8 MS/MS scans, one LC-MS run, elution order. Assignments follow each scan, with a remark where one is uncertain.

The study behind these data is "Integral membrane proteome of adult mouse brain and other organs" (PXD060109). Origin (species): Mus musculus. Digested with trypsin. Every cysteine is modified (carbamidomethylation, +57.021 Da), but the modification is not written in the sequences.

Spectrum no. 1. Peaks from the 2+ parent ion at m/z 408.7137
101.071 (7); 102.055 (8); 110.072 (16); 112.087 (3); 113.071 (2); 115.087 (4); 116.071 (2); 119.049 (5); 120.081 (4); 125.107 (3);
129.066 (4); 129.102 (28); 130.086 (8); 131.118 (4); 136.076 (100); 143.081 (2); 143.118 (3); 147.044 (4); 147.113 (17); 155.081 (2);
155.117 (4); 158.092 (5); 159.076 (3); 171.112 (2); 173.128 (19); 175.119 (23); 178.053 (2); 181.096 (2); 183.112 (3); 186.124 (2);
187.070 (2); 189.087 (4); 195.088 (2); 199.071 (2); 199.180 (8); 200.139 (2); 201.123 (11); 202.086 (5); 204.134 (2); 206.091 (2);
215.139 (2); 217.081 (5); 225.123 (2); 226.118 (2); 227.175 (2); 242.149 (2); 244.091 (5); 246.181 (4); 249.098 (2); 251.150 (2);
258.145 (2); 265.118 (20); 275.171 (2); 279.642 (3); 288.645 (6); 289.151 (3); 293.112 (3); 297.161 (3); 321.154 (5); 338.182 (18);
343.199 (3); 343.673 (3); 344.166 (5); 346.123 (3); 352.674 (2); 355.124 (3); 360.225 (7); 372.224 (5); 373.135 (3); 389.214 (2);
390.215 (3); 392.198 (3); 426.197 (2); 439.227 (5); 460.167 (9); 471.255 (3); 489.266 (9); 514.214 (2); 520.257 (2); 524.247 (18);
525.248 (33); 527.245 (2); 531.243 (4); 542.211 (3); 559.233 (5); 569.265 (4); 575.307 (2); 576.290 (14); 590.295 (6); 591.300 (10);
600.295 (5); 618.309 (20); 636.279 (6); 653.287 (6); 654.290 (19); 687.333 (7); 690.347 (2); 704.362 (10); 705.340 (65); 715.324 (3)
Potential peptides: unassigned
Observed mass: 815.413 Da

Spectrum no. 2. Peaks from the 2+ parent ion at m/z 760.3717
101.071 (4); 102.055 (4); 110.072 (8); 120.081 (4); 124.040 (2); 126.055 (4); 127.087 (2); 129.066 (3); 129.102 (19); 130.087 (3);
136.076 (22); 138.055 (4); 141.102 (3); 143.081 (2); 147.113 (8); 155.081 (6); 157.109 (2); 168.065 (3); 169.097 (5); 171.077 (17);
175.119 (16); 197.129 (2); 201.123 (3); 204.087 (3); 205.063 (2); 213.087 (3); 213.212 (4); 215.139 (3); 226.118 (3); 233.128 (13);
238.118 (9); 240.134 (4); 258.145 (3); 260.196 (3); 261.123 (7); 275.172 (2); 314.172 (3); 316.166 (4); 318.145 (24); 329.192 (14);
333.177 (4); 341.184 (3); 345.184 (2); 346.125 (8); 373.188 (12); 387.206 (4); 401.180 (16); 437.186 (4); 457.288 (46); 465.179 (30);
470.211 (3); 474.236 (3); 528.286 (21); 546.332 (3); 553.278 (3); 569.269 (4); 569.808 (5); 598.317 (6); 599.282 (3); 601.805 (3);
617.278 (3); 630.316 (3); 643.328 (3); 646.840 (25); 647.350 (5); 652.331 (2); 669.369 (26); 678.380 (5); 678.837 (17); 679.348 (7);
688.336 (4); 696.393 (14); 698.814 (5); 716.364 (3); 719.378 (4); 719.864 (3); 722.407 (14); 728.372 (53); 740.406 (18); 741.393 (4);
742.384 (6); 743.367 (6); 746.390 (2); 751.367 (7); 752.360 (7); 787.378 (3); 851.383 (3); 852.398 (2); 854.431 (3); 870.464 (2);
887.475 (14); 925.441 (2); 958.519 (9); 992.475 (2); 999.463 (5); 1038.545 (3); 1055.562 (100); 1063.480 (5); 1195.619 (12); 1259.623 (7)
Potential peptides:
* YPGM(+15.99)PAFAPDKPGR (confidence 0.99)
PTMs: oxidation on M4; Bond coverage: 11 of 13; Observed mass: 1518.729 Da
Peak labels:
- y1, 175.119
- y3, 329.192
- y4, 457.288
- y6, 669.369
- y7, 740.406
- y8, 887.475
- y9, 958.519
- y10, 1055.562
- y10^2+, 528.286
- y11^2+, 601.805
- y12, 1259.623
- y12^2+, 630.316
- y13^2+, 678.837
- b2, 261.123
- b3, 318.145
- b4, 465.179
- b8, 851.383
- y1-18, 157.109
- y7-18, 722.407
- y10-17, 1038.545
- y11-64^2+, 569.808
- y12-64, 1195.619
- y12-64^2+, 598.317
- y13-64^2+, 646.840
- b4-64, 401.180
- b6-64, 569.269
- b8-64, 787.378
- b10-64, 999.463
- a2, 233.128
- a4, 437.186
- parent-64^2+, 728.372
- parent-18^2+, 751.367
- internal-PG-28, 127.087
- internal-PA-28, 141.102
- internal-PG, 155.081
- internal-PA, 169.097
- internal-GM(+15.99), 205.063
- internal-PD, 213.087
- internal-PAF, 316.166
- internal-PDK, 341.184
- internal-PAFA, 387.206
- internal-PAFAPD, 599.282
- internal-PGM(+15.99)PAF, 617.278
- imm. F, 120.081
- imm. Y, 136.076

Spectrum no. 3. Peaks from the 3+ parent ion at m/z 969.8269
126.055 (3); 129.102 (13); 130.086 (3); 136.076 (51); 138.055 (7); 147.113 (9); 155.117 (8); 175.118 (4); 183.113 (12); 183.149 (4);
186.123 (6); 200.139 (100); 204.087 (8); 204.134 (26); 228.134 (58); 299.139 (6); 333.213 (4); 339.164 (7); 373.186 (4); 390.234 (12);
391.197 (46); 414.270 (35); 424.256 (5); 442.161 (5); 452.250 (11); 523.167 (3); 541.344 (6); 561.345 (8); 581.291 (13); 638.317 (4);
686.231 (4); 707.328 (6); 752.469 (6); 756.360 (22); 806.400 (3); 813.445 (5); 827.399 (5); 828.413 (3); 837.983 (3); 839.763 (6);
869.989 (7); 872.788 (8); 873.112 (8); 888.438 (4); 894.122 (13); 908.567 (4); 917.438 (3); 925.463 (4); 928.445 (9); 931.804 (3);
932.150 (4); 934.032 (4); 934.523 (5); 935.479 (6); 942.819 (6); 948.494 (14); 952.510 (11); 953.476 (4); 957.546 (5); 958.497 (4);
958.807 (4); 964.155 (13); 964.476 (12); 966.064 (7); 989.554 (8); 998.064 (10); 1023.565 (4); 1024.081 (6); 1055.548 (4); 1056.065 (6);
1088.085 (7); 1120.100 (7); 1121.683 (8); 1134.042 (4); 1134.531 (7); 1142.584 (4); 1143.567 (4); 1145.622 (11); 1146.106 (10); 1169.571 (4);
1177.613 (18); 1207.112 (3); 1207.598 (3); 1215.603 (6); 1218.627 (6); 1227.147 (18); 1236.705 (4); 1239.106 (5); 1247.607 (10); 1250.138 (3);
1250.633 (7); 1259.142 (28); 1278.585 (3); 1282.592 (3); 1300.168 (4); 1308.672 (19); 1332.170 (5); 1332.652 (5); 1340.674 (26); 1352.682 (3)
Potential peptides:
* NLYYDEDQKLNM(+15.99)KDNVRPLQPLGK (confidence 0.99)
PTMs: oxidation on M12; Bond coverage: 15 of 23; Observed mass: 2906.459 Da
Peak labels:
- y1, 147.113
- y2, 204.134
- y4, 414.270
- y7, 752.469
- y8, 908.567
- y10, 1121.683
- y10^2+, 561.345
- y11, 1236.705
- y14^2+, 813.445
- y15^2+, 869.989
- y16^2+, 934.032
- y17^2+, 998.064
- y19^2+, 1120.100
- y20^2+, 1177.613
- y21^2+, 1259.142
- y21^3+, 839.763
- y22^2+, 1340.674
- y22^3+, 894.122
- b2, 228.134
- b3, 391.197
- b10, 1282.592
- b20^2+, 1247.607
- b22^2+, 1352.682
- y1-18, 129.102
- y1-17, 130.086
- y2-18, 186.123
- y15-64^2+, 837.983
- y17-64^2+, 966.064
- y17-17^2+, 989.554
- y21-64^2+, 1227.147
- y21-18^2+, 1250.138
- y21-17^2+, 1250.633
- y22-64^2+, 1308.672
- y22-17^2+, 1332.170
- b3-18, 373.186
- b20-17^2+, 1239.106
- a2, 200.139
- parent-64^3+, 948.494
- parent-17^3+, 964.155
- internal-YYD, 442.161
- internal-YDED, 523.167
- imm. Y, 136.076

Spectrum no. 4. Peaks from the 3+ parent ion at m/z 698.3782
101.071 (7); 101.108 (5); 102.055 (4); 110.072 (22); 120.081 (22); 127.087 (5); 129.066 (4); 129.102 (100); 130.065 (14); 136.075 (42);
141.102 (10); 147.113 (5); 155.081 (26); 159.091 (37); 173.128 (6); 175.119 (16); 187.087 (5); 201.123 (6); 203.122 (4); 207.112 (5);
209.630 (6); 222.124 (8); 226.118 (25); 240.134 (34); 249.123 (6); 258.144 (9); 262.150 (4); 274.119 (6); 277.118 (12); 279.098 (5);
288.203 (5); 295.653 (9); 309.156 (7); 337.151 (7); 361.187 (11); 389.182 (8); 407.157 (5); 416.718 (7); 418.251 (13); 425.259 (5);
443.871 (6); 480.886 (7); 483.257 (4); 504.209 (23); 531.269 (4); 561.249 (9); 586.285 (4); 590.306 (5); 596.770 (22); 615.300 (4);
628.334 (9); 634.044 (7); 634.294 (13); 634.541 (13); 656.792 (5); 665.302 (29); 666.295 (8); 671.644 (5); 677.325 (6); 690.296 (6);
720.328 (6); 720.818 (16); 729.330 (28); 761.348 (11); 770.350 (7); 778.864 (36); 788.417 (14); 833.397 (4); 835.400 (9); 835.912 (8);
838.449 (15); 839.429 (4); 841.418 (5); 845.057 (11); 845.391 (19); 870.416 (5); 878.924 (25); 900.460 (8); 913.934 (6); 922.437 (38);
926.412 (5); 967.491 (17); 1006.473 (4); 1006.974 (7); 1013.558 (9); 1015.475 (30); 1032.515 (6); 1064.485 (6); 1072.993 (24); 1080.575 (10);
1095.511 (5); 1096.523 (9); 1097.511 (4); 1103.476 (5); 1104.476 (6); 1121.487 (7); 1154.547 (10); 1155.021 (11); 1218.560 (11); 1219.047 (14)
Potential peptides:
* FEIKPPGMIIEGDQLHIR (confidence 0.90)
PTMs: none; Bond coverage: 9 of 17; Observed mass: 2092.113 Da
Peak labels:
- y1, 175.119
- y2, 288.203
- y3, 425.259
- y7, 838.449
- y8, 967.491
- y9, 1080.575
- y14^2+, 788.417
- b2, 277.118
- b8, 900.460
- b11^2+, 628.334
- a2, 249.123
- imm. Q, 101.071
- imm. K, 101.108
- imm. E, 102.055
- imm. H, 110.072
- imm. F, 120.081

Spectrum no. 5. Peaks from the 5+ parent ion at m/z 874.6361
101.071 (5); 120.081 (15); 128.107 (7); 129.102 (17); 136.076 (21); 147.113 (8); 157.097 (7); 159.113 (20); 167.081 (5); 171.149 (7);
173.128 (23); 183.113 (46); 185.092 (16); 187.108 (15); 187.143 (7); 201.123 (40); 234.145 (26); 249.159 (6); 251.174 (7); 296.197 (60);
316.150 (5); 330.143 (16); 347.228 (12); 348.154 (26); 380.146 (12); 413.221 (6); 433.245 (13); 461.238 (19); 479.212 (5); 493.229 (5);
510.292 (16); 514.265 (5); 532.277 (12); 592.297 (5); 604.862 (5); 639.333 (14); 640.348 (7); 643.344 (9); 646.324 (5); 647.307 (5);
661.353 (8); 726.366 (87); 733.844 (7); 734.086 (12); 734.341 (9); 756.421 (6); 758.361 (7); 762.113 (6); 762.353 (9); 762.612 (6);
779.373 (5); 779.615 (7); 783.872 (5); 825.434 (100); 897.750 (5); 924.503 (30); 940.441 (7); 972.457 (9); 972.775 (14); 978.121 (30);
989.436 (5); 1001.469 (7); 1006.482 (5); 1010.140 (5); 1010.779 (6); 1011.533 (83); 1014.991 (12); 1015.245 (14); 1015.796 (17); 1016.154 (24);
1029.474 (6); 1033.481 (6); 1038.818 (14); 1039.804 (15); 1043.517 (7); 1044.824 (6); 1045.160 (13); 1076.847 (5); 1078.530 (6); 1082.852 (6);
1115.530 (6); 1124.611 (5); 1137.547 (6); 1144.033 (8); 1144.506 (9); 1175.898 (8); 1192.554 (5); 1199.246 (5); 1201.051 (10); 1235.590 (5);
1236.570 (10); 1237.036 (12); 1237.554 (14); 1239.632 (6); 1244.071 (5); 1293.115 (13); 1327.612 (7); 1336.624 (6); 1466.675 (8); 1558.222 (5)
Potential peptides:
* VTLPSYLANGGDGFQMIKDELLKHDSGDQDISVVSEYISK (confidence 0.90)
PTMs: none; Bond coverage: 14 of 39; Observed mass: 4368.144 Da
Peak labels:
- y1, 147.113
- y2, 234.145
- y3, 347.228
- y4, 510.292
- y5, 639.333
- y6, 726.366
- y7, 825.434
- y7^2+, 413.221
- y8, 924.503
- y9, 1011.533
- y10, 1124.611
- y31^3+, 1137.547
- y33^3+, 1199.246
- b2, 201.123
- b6, 661.353
- y1-18, 129.102
- b2-18, 183.113
- b3-18, 296.197
- b6-18, 643.344
- b7-18, 756.421
- a2, 173.128
- internal-PS-28, 157.097
- internal-SV-28, 159.113
- internal-PS-18, 167.081
- internal-PS, 185.092
- internal-SV, 187.108
- internal-DIS, 316.150
- internal-PSY-18, 330.143
- internal-PSY, 348.154
- internal-SEY, 380.146
- internal-LPSY, 461.238
- internal-VSEY, 479.212
- internal-SEYI, 493.229
- internal-PSYLA, 532.277
- imm. Q, 101.071
- imm. F, 120.081
- imm. Y, 136.076

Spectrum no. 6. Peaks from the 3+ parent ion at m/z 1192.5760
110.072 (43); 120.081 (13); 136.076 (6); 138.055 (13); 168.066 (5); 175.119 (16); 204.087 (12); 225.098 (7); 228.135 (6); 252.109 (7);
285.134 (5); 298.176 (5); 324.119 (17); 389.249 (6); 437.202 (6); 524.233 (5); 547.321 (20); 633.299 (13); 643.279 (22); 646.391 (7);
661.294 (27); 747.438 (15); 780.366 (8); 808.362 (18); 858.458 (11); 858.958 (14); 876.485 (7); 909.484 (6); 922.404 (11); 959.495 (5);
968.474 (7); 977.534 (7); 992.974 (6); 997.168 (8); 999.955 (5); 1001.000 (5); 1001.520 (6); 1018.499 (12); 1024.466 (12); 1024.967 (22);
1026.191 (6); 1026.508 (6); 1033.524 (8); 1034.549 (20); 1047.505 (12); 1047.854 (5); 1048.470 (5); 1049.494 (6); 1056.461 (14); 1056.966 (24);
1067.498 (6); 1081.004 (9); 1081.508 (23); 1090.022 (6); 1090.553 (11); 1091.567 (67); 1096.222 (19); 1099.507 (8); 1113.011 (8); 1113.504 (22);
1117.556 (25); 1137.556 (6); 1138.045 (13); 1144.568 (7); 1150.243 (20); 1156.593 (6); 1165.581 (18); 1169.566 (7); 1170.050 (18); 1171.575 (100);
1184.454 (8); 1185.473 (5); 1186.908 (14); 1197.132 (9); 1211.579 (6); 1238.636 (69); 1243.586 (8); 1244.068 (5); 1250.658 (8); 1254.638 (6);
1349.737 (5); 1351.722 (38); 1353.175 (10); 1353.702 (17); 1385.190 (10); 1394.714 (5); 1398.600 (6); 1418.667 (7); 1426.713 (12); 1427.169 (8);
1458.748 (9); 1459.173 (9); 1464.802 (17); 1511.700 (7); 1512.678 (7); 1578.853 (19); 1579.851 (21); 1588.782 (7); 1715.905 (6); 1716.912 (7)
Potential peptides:
* (-17.03)-QDPLSHFNM(+15.99)DTLLM(+15.99)TTHNLLFGGTETVGTTLR (confidence 0.99)
PTMs: cyclisation to pyroglutamate on the N-terminus, oxidation on M9 and oxidation on M14; Bond coverage: 24 of 31; Observed mass: 3574.706 Da
Peak labels:
- y1, 175.119
- y3, 389.249
- y5, 547.321
- y6, 646.391
- y7, 747.438
- y8, 876.485
- y9, 977.534
- y10, 1034.549
- y11, 1091.567
- y12, 1238.636
- y13, 1351.722
- y14, 1464.802
- y15, 1578.853
- y16, 1715.905
- y16^2+, 858.458
- y18^2+, 959.495
- b3, 324.119
- b4, 437.202
- b5, 524.233
- b6, 661.294
- b7, 808.362
- b8, 922.404
- b10, 1184.454
- b12, 1398.600
- b13, 1511.700
- b18^2+, 1056.461
- b19^2+, 1113.011
- b6-18, 643.279
- a6, 633.299
- a7, 780.366
- parent-17^3+, 1186.908
- internal-SH, 225.098
- internal-NL, 228.135
- internal-HN, 252.109
- internal-HF, 285.134
- internal-PLS, 298.176
- imm. H, 110.072
- imm. F, 120.081
- y16^2+ iso1, 858.958
- b18^2+ iso1, 1056.966
- y15 iso1, 1579.851
- y16 iso1, 1716.912

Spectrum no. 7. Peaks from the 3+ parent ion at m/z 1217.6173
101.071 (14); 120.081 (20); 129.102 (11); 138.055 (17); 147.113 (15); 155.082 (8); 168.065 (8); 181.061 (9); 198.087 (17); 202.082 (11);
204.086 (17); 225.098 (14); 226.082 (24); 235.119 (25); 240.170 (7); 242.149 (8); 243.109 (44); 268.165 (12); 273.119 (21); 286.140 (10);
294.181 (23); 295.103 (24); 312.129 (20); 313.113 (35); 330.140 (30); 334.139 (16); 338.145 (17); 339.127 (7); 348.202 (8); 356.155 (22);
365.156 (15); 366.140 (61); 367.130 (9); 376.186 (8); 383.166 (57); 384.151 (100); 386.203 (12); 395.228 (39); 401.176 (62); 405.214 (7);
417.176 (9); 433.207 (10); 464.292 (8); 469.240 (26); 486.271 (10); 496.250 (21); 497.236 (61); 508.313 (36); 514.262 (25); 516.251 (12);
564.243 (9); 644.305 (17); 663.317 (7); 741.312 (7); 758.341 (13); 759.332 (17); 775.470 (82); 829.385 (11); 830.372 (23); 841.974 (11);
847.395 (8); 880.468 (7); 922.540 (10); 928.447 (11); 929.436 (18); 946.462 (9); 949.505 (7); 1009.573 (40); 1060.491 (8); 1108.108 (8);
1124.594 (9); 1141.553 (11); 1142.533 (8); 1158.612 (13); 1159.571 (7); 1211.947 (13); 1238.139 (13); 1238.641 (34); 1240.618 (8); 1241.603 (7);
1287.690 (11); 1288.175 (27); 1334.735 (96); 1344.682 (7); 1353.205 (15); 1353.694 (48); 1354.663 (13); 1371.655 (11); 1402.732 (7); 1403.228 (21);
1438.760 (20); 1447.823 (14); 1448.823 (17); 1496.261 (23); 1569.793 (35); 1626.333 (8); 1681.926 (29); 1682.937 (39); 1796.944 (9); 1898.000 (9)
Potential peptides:
* QNSAIFDAVMVCTGFLTNPHLPLDSFPGILTFK (confidence 0.99)
PTMs: only the fixed ones; Bond coverage: 18 of 32; Observed mass: 3649.830 Da
Peak labels:
- y1, 147.113
- y2, 294.181
- y3, 395.228
- y4, 508.313
- y7, 775.470
- y8, 922.540
- y9, 1009.573
- y10, 1124.594
- y12, 1334.735
- y13, 1447.823
- y15, 1681.926
- y22^2+, 1238.139
- y24^2+, 1353.205
- y25^2+, 1402.732
- b2, 243.109
- b3, 330.140
- b4, 401.176
- b5, 514.262
- b8, 847.395
- b9, 946.462
- y1-18, 129.102
- y24-17^2+, 1344.682
- b2-18, 225.098
- b2-17, 226.082
- b3-18, 312.129
- b3-17, 313.113
- b4-18, 383.166
- b4-17, 384.151
- b5-18, 496.250
- b5-17, 497.236
- b6-17, 644.305
- b7-18, 758.341
- b7-17, 759.332
- b8-18, 829.385
- b8-17, 830.372
- b9-18, 928.447
- b9-17, 929.436
- a1, 101.071
- parent-17^3+, 1211.947
- internal-PG, 155.082
- internal-NS, 202.082
- internal-PH, 235.119
- internal-PGI, 268.165
- internal-NSA, 273.119
- internal-DAV, 286.140
- internal-FDA, 334.139
- internal-PHL, 348.202
- internal-IFD, 376.186
- internal-NSAI, 386.203
- internal-FDAV, 433.207
- imm. F, 120.081
- y22^2+ iso1, 1238.641
- y25^2+ iso1, 1403.228
- y13 iso1, 1448.823
- y15 iso1, 1682.937

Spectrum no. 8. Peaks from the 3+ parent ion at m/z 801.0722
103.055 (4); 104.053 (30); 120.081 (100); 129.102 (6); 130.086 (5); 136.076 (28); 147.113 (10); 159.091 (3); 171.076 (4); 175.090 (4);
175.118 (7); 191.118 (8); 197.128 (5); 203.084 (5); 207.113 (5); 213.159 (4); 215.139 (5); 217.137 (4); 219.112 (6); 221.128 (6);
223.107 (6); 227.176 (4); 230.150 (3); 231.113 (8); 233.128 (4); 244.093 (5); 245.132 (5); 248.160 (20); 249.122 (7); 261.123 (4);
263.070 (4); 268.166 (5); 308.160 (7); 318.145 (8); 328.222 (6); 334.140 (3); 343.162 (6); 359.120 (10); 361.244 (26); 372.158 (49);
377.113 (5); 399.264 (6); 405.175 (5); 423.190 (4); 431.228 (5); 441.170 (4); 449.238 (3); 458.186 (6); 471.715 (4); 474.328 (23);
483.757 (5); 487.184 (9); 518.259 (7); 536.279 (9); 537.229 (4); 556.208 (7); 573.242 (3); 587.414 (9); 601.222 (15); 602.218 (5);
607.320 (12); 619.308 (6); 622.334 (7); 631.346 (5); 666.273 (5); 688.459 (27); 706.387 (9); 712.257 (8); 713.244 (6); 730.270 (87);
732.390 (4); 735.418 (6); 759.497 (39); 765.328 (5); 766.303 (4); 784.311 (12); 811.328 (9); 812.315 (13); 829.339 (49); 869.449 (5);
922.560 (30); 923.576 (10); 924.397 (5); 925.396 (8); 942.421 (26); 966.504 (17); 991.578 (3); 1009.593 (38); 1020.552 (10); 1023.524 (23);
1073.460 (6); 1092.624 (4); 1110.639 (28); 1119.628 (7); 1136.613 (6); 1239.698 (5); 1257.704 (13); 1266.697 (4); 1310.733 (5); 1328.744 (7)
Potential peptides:
* (-17.03)-QLM(+15.99)DNEVLMAFTSYATIILTK (confidence 0.99)
PTMs: cyclisation to pyroglutamate on the N-terminus and oxidation on M3; Bond coverage: 18 of 20; Observed mass: 2400.195 Da
Peak labels:
- y1, 147.113
- y2, 248.160
- y3, 361.244
- y4, 474.328
- y5, 587.414
- y6, 688.459
- y7, 759.497
- y8, 922.560
- y9, 1009.593
- y10, 1110.639
- y11, 1257.704
- y12, 1328.744
- b3, 372.158
- b4, 487.184
- b5, 601.222
- b6, 730.270
- b7, 829.339
- b8, 942.421
- b9, 1073.460
- y1-18, 129.102
- y1-17, 130.086
- y2-18, 230.150
- y9-18, 991.578
- y10-18, 1092.624
- y11-18, 1239.698
- y12-18, 1310.733
- b2-18, 207.113
- b3-64, 308.160
- b4-64, 423.190
- b5-64, 537.229
- b6-64, 666.273
- b6-18, 712.257
- b6-17, 713.244
- b7-18, 811.328
- b7-17, 812.315
- b8-17, 925.396
- a2, 197.128
- internal-MA-28, 175.090
- internal-AF-28, 191.118
- internal-MA, 203.084
- internal-VL, 213.159
- internal-TI, 215.139
- internal-LM-28, 217.137
- internal-AF, 219.112
- internal-FT-28, 221.128
- internal-II, 227.176
- internal-FT-18, 231.113
- internal-NE, 244.093
- internal-LM, 245.132
- internal-FT, 249.122
- internal-M(+15.99)D, 263.070
- internal-TII, 328.222
- internal-NEV, 343.162
- internal-DNE, 359.120
- internal-M(+15.99)DN, 377.113
- internal-YATI, 449.238
- internal-DNEV, 458.186
- imm. M, 104.053
- imm. F, 120.081
- imm. Y, 136.076